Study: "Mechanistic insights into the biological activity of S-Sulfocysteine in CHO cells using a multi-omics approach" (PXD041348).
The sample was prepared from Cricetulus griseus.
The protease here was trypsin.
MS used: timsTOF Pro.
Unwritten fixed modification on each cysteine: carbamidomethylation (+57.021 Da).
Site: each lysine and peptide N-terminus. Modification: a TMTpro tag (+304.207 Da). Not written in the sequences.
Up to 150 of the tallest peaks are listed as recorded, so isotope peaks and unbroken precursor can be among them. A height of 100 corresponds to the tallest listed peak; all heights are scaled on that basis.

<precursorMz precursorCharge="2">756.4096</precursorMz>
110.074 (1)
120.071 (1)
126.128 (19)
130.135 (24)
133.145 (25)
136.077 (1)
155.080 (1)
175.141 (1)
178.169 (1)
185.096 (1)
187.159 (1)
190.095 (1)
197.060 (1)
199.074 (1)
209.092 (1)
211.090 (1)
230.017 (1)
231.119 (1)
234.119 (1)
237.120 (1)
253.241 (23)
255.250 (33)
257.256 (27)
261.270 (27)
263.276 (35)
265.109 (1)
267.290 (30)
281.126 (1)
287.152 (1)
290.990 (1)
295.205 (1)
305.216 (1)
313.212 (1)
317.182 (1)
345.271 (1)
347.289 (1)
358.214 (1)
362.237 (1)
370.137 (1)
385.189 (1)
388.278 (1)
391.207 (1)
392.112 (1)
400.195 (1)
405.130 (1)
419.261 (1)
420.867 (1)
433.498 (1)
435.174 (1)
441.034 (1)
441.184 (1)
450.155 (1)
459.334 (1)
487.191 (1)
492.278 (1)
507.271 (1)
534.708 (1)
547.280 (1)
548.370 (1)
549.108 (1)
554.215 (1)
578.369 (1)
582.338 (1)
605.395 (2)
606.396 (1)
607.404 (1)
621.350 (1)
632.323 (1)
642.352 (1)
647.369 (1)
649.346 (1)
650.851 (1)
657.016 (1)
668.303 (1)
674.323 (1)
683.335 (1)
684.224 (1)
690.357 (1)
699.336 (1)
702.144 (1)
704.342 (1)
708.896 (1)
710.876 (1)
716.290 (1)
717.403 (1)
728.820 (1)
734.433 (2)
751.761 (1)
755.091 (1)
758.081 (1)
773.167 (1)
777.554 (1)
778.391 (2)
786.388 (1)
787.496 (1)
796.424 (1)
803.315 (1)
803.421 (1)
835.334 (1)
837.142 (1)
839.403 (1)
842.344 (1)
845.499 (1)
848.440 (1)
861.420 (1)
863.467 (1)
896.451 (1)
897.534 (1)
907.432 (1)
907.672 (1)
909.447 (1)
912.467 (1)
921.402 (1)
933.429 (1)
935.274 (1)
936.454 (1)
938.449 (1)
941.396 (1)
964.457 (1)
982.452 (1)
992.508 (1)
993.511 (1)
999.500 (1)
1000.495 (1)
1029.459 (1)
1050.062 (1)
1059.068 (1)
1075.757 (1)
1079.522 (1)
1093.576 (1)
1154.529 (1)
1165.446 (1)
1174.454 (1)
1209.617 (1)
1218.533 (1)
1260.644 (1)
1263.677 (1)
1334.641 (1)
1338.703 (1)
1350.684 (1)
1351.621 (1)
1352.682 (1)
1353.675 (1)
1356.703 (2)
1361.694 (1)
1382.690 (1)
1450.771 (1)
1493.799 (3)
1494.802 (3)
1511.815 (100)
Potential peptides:
* NTEEEGPK (prob. 0.90)
Mods: only the fixed ones
Formula: C52[13C]14H108N12[15N]4O23
Calculated mass: 1510.8124 Da
Matched intensity: 46%
Bonds covered: 6 of 7
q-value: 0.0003
Stretches of unproven order: P7-K8
Ion assignments: 126.128 [tag reporter] | 130.135 [tag reporter] | 133.145 [tag reporter] | 305.216 [tag ion] | 419.261 [b1] | 547.280 [y7++] | 548.370 [y2] | 605.395 [y3] | 606.396 [y3 isotope] | 621.350 [a3] | 632.323 [b3-NH3] | 649.346 [b3] | 717.403 [y4-NH3] | 734.433 [y4] | 778.391 [b4] | 863.467 [y5] | 907.432 [b5] | 936.454 [a6] | 964.457 [b6] | 992.508 [y6] | 993.511 [y6 isotope] | 1093.576 [y7] | 1511.815 [parent]